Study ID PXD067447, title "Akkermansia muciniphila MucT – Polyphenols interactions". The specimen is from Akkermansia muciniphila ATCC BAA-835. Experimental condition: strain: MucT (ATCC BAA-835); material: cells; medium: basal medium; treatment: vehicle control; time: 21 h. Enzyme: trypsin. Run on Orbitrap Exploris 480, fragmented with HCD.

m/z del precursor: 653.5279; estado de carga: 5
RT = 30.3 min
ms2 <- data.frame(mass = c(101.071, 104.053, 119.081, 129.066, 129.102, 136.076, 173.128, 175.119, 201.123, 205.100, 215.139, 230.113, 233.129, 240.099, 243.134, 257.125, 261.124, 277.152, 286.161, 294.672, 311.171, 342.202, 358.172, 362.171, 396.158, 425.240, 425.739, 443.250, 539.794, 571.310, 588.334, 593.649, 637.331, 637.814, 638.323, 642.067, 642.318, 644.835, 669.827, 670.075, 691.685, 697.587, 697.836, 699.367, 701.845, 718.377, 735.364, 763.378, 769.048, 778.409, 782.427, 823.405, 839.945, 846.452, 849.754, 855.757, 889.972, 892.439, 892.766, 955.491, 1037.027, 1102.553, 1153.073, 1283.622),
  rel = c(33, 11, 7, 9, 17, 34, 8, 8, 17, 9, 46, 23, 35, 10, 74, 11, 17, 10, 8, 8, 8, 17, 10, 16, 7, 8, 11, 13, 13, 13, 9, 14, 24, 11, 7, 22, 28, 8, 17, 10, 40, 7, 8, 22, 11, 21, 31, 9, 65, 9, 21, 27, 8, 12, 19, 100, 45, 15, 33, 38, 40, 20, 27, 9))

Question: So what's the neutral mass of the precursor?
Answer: Multiplying (m/z − 1.00728) by 5 gives a neutral mass of 3262.603 Da.

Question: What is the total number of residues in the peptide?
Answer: A total of 27 residues.

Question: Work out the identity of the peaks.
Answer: 101.071: imm. Q, 104.053: imm. M, 136.076: imm. Y, 173.128: internal-VT-CO, 175.119: y1, 201.123: internal-VT, 215.139: a2, 230.113: internal-TQ, 233.129: internal-PY-CO, 243.134: b2, 257.125: internal-QQ, 261.124: internal-PY, 342.202: b3, 358.172: internal-TQQ, 362.171: internal-PYT, 396.158: internal-YTM, 425.240: b4-H2O, 425.739: y6++, 443.250: b4, 571.310: b5, 593.649: y15+++, 637.331: y16+++, 691.685: y17+++, 699.367: b6, 718.377: y12++, 735.364: y18+++, 769.048: y19+++, 778.409: b7-H2O, 782.427: y13++, 823.405: y20+++, 846.452: y14++, 855.757: y21+++, 889.972: y15++, 955.491: y16++, 1037.027: y17++, 1102.553: y18++, 1153.073: y19++

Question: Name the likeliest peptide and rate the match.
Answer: IEVTQQPYTMYMSQKEAAKADRFIQMR 0.99

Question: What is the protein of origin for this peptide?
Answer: Trypsin-like protein serine protease typically periplasmic contain C-terminal PDZ domain-like protein (Amuc_0670, B2UPX2), residues 492 to 518.

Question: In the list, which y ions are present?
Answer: y1, y6, y12, y13, y14, y15, y16, y17, y18, y19, y20 and y21.

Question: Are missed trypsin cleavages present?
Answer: 3, located after K15, K19 and R22.

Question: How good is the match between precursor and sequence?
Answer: theoretical_mz=653.5260; error=+2.9 ppm.